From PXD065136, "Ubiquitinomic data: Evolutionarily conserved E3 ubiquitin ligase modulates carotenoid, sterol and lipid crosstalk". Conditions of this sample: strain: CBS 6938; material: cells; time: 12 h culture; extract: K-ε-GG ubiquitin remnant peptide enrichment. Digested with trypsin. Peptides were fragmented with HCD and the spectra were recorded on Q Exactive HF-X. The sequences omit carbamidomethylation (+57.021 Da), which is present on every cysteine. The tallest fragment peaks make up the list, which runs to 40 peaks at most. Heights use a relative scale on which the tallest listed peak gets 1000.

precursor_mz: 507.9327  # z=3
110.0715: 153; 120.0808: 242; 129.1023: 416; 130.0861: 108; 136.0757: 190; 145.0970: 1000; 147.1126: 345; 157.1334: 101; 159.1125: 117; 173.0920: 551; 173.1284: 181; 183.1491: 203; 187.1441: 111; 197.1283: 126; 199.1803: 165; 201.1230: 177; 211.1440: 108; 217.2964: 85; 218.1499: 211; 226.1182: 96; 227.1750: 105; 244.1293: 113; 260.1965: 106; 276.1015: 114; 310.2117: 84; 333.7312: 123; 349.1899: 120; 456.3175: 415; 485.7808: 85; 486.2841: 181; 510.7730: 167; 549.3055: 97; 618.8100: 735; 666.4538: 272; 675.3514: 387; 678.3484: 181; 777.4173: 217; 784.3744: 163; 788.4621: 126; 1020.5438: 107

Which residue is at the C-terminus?
That is lysine (K).

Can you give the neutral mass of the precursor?
The calculation (m/z − 1.00728) × 3 returns 1520.776 Da.

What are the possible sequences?
- TAISEDKVESLMAK [0.99]

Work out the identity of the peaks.
129.1023 [y1-H2O], 130.0861 [y1-NH3], 145.0970 [a2], 147.1126 [y1], 173.0920 [b2], 201.1230 [y2-NH3], 218.1499 [y2], 244.1293 [int(DK)], 349.1899 [y3], 510.7730 [y9++], 549.3055 [y5], 618.8100 [y11++], 675.3514 [y12++], 678.3484 [y6], 777.4173 [y7], 1020.5438 [y9]

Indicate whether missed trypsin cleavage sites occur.
Yes: after K7 (1 in all).

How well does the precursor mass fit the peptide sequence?
That is an error of +0.4 ppm, since the calculated m/z is 507.9325.